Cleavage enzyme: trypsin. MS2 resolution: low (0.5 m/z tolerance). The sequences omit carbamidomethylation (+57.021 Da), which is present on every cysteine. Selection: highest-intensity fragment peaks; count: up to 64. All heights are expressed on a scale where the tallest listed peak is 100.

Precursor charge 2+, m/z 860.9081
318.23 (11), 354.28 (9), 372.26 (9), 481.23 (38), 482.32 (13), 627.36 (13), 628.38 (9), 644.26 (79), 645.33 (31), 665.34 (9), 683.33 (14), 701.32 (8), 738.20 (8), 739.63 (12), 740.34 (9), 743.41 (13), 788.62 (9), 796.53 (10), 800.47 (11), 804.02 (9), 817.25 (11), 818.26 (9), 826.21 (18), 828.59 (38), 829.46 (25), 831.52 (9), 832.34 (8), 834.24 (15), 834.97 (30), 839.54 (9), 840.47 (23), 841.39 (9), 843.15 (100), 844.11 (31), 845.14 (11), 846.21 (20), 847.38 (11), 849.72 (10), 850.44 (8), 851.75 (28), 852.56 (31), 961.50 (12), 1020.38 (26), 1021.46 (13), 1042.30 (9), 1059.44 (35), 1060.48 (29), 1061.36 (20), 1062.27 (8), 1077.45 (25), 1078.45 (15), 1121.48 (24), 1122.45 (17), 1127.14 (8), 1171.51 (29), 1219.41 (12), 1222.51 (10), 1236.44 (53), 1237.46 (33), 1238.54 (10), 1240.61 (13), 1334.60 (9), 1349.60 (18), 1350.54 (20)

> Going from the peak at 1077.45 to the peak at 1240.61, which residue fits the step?
The two peaks differ by 163.16; this matches tyrosine (Y), residue mass 163.06.

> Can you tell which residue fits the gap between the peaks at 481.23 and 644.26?
Taking the difference yields 163.03, in agreement with tyrosine (Y), residue mass 163.06.

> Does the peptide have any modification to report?
No modification to report.

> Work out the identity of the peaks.
m/z 318.23: y3 +NGK
m/z 481.23: y4 +Y
m/z 644.26: y5 +Y
m/z 743.41: y6 +V
m/z 1020.38: y8 +YN
m/z 1121.48: y9 +T
m/z 1236.44: y10 +D
m/z 1349.60: y11 +I
m/z 796.53: y13++ +LE
m/z 372.26: b3 +ELE
m/z 701.32: b6 +IDT
m/z 1077.45: b9 +YNV
m/z 1240.61: b10 +Y
m/z 683.33: b6-H2O
m/z 1059.44: b9-H2O
m/z 1222.51: b10-H2O
m/z 851.75: prec-H2O++
m/z 482.32: y4 isotope
m/z 645.33: y5 isotope
m/z 1021.46: y8 isotope
m/z 1078.45: b9 isotope
m/z 1122.45: y9 isotope
m/z 1237.46: y10 isotope

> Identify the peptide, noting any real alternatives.
ELEIDTYNVYYNGK
Match confidence: confident

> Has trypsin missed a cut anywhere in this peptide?
Zero missed sites.

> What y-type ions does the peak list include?
y3, y4, y5, y6, y8, y9, y10, y11 and y13.

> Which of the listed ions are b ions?
b3, b6, b9 and b10.

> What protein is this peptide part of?
Amine oxidase (CGI_10013297, K1PHG2), residues 76 to 89; number of other genes with the same peptide: 1.